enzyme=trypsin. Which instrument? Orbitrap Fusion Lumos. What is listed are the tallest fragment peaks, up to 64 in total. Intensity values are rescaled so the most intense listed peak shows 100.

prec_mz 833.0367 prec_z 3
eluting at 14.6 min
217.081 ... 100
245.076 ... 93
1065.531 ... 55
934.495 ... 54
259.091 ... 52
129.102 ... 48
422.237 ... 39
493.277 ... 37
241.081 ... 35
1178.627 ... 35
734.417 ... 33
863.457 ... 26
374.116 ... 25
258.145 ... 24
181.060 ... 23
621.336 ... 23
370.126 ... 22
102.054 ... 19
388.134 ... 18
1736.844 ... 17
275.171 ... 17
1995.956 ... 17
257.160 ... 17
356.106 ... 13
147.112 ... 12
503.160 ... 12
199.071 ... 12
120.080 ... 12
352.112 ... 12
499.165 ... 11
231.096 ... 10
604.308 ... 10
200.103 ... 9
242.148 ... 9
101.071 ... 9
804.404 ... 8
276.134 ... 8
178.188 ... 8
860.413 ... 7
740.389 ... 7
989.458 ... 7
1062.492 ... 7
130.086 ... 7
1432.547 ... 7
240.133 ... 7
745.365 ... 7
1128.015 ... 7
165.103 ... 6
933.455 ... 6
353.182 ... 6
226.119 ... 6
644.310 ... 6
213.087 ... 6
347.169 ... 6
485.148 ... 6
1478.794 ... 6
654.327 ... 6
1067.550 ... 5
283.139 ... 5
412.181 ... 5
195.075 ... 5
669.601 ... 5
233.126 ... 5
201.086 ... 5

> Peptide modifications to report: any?
No modification to report.

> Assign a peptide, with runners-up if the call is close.
1) DEEEEEEEGDKIMAELQAFQK (very strong, 99%)

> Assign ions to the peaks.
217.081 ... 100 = a2
245.076 ... 93 = b2
1065.531 ... 55 = y9
934.495 ... 54 = y8
259.091 ... 52 = int EE
129.102 ... 48 = y1-H2O
422.237 ... 39 = y3
493.277 ... 37 = y4
241.081 ... 35 = int EE-H2O
1178.627 ... 35 = y10
734.417 ... 33 = y6
863.457 ... 26 = y7
374.116 ... 25 = b3
258.145 ... 24 = y2-NH3
181.060 ... 23 = unassigned
621.336 ... 23 = y5
370.126 ... 22 = int EEE-H2O
102.054 ... 19 = E immonium
388.134 ... 18 = int EEE
1736.844 ... 17 = y15
275.171 ... 17 = y2
1995.956 ... 17 = unassigned
257.160 ... 17 = y2-H2O
356.106 ... 13 = b3-H2O
147.112 ... 12 = y1
503.160 ... 12 = b4
199.071 ... 12 = unassigned
120.080 ... 12 = F immonium
352.112 ... 12 = unassigned
499.165 ... 11 = unassigned
231.096 ... 10 = int EE-CO
604.308 ... 10 = y5-NH3
200.103 ... 9 = int QA
242.148 ... 9 = int LQ
101.071 ... 9 = Q immonium
804.404 ... 8 = y14^2+
276.134 ... 8 = int FQ
178.188 ... 8 = unassigned
860.413 ... 7 = y15-NH3^2+
740.389 ... 7 = unassigned
989.458 ... 7 = y17-NH3^2+
1062.492 ... 7 = y18^2+
130.086 ... 7 = y1-NH3
1432.547 ... 7 = b12
240.133 ... 7 = unassigned
745.365 ... 7 = unassigned
1128.015 ... 7 = unassigned
165.103 ... 6 = unassigned
933.455 ... 6 = y16^2+
353.182 ... 6 = unassigned
226.119 ... 6 = unassigned
644.310 ... 6 = unassigned
213.087 ... 6 = unassigned
347.169 ... 6 = int QAF
485.148 ... 6 = b4-H2O
1478.794 ... 6 = unassigned
654.327 ... 6 = unassigned
1067.550 ... 5 = unassigned
283.139 ... 5 = unassigned
412.181 ... 5 = unassigned
195.075 ... 5 = unassigned
669.601 ... 5 = unassigned
233.126 ... 5 = unassigned
201.086 ... 5 = int AE